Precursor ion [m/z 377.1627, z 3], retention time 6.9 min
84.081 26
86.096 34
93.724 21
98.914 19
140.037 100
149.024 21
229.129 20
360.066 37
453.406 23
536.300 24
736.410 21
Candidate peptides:
1. EDPESDYFK - tentative
Observed mass: 1128.466 Da
Assignments:
mz,ion
84.081,Imm-K-NH3
229.129,y(3)²⁺

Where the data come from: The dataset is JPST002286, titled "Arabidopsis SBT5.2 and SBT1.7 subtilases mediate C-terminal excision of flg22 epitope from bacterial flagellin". Sample details: organism: Arabidopsis thaliana; strain: Columbia; material: native 2D gel piece of submerged culture medium; genotype: wild type; medium: B5 liquid medium with 1% sucrose; extract: in-gel Lys-C/trypsin digest. The proteins underwent trypsin digestion. Acquisition: HCD on Q Exactive.